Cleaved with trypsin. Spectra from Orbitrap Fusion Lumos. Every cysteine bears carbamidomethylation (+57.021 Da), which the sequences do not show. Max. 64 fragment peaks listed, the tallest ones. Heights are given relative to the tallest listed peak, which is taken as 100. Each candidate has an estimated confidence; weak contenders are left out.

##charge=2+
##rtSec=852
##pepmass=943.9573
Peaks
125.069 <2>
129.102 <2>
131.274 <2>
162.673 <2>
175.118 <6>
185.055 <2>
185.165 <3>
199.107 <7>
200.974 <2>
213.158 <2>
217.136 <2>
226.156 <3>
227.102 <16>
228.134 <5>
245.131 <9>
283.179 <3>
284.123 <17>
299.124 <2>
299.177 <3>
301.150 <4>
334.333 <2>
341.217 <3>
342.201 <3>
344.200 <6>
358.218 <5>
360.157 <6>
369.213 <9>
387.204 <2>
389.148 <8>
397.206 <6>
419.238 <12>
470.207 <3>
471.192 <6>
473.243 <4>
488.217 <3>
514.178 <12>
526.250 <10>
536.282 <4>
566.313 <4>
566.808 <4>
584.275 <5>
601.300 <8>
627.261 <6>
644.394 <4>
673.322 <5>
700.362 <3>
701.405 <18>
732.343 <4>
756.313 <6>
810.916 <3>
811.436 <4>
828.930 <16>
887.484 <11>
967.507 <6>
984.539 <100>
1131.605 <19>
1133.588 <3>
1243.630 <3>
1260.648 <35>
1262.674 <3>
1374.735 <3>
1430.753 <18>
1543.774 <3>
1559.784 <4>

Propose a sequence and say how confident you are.
DDPEGLEFPWGPKPFR, probability 0.99

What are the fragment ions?
175.118: y1 +R
419.238: y3 +PF
644.394: y5 +PK
701.405: y6 +G
887.484: y7 +W
984.539: y8 +P
1131.605: y9 +F
566.313: y9^2+
1260.648: y10 +E
1430.753: y12 +GL
1559.784: y13 +E
828.930: y14^2+ +P
514.178: b5
627.261: b6 +L
756.313: b7 +E
967.507: y8-NH3
1243.630: y10-NH3
199.107: internal PE-CO
226.156: internal PK
227.102: internal PE
284.123: internal PEG
397.206: internal PEGL
526.250: internal PEGLE

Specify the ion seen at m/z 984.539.
For m/z 984.539, the assignment is y8: the last 8 residues (PWGPKPFR), charge 1+.

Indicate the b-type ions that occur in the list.
b5, b6 and b7.

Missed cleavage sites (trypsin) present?
Zero missed sites.